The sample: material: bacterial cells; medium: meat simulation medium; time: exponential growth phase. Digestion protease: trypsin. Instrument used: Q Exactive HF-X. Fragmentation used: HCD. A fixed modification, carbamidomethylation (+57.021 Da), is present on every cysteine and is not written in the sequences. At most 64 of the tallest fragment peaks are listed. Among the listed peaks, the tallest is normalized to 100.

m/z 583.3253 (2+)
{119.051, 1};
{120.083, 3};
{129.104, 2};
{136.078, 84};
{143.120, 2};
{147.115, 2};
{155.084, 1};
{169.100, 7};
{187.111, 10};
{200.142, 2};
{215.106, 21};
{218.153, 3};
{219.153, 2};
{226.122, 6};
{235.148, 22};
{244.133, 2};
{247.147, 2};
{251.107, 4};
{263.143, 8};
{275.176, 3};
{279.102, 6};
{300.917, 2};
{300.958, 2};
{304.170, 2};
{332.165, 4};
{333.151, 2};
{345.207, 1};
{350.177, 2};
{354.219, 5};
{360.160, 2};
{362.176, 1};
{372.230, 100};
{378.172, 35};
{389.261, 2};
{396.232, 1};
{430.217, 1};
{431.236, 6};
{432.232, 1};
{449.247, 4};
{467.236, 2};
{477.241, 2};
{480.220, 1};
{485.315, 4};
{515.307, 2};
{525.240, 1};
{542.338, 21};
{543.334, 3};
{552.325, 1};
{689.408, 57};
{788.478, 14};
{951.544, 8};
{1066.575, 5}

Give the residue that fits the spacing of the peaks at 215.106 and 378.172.
The distance between the peaks is 163.066, which fits the residue mass of tyrosine (Y), 163.063.

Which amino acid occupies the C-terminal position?
Lysine, symbol K.

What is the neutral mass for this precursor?
1164.636 Da [(m/z − 1.00728) × 2].

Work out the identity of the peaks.
ion	m/z
y1 +K	147.115
y2 +A	218.153
y3 +G	275.176
y4 +P	372.230
y5 +I	485.315
y6 +G	542.338
y7 +F	689.408
y7^2	345.207
y8 +V	788.478
y9 +Y	951.544
y10 +D	1066.575
b2 +VD	215.106
b3 +Y	378.172
b4 +V	477.241
y1-H2O	129.104
y2-H2O	200.142
y4-H2O	354.219
b3-H2O	360.160
a2	187.111
a3	350.177
a4	449.247
int(PG)	155.084
int(VF-CO)	219.153
int(PGA)	226.122
int(YV-CO)	235.148
int(VF)	247.147
int(DY-CO)	251.107
int(YV)	263.143
int(DY)	279.102
int(VFG)	304.170
int(YVFG)	467.236
int(DYVF)	525.240
imm F	120.083
imm Y	136.078

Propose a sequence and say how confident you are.
VDYVFGIPGAK, probability 0.99